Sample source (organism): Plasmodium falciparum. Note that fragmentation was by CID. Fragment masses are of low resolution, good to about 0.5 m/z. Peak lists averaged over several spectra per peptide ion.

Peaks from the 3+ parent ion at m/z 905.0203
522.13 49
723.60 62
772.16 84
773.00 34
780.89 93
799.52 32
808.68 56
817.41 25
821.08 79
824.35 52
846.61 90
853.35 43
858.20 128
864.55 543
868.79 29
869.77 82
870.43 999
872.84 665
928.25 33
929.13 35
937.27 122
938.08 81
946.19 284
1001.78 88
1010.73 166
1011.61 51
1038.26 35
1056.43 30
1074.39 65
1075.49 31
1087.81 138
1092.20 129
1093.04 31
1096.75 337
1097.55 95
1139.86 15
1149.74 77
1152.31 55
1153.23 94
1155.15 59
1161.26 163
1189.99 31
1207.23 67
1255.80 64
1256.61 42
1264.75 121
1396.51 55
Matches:
1) NADDDKGDKDKDKDNTDEGDEGDDS	99%
Mods: none; Elemental formula: C102H157N31O56; Matched intensity: 54%; From protein: Parasitophorous vacuole membrane protein S16 (Pfs16, Q6ZMA7)
Annotated peaks:
  870.43 b24³⁺
  1096.75 b20²⁺
  946.19 b17²⁺
  1010.73 b18²⁺
  1161.26 b21²⁺
  1087.81 b20-NH3²⁺ or b20-H2O²⁺
  1092.20 y20²⁺
  937.27 b17-NH3²⁺ or b17-H2O²⁺
  1264.75 y23²⁺
  1153.23 y11
  780.89 b14²⁺
  1001.78 b18-NH3²⁺ or b18-H2O²⁺
  772.16 b14-H2O²⁺ or b14-NH3²⁺
  1074.39 b10
  1396.51 y13
  522.13 y5
  1075.49 b10+i
  1056.43 b10-H2O
  868.79 y16-H2O²⁺